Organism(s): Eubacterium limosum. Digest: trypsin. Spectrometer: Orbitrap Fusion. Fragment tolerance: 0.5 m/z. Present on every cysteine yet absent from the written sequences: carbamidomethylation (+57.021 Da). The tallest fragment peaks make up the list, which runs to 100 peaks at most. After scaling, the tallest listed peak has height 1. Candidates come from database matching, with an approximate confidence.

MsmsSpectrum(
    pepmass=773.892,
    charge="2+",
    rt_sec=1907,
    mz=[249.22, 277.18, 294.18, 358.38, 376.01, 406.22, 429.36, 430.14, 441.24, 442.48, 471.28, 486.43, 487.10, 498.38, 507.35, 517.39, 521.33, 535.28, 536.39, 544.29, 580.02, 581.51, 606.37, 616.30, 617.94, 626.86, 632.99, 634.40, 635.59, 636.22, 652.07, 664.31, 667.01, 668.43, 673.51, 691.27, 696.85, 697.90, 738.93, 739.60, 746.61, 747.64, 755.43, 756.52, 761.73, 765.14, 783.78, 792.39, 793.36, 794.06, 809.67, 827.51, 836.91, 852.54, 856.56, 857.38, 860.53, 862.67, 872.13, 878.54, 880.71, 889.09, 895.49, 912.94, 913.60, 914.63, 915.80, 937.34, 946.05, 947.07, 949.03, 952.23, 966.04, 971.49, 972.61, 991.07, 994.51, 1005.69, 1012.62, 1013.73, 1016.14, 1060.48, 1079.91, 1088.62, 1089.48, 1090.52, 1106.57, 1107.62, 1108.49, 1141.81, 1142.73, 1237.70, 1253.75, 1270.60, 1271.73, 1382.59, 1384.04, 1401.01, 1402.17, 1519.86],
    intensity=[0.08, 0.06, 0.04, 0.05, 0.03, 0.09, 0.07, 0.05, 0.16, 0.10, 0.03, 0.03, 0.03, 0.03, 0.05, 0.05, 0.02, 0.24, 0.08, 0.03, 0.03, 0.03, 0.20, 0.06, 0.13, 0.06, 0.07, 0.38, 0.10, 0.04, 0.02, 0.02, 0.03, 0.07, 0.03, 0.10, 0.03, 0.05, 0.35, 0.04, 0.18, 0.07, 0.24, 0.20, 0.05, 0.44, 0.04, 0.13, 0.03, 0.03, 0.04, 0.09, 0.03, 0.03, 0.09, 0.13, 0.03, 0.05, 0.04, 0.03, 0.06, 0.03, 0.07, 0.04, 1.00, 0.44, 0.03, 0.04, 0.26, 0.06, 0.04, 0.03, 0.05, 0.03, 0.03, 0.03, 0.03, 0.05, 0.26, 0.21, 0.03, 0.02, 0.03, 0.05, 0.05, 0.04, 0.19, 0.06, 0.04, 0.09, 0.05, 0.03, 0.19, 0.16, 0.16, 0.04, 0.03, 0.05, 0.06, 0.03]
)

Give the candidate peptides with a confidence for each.
YIEEVGTSNIFFK
Assignment confidence: 99%
Also possible: none

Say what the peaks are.
249.22 a2, 294.18 y2, 406.22 b3, 441.24 y3, 535.28 b4, 606.37 a5, 616.30 b5-H2O, 634.40 b5, 635.59 b5 iso1, 668.43 y5, 691.27 b6, 755.43 y6, 765.14 p-H2O 2+, 792.39 b7, 793.36 b7 iso1, 856.56 y7, 895.49 y8-H2O, 913.60 y8, 914.63 y8 iso1, 994.51 y9-H2O, 1012.62 y9, 1013.73 y9 iso1, 1088.62 b10-H2O, 1089.48 b10-NH3, 1090.52 b10-NH3 iso1, 1106.57 b10, 1107.62 b10 iso1, 1141.81 y10, 1142.73 y10 iso1, 1253.75 b11, 1270.60 y11

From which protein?
Branched-chain-amino-acid aminotransferase (B2M23_04105, A0AAC9W5C7), residues 227 to 239 (not unique: other genes encoding it, 1).

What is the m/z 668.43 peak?
The signal at m/z 668.43 corresponds to y5, namely the last 5 residues (NIFFK), charge 1+.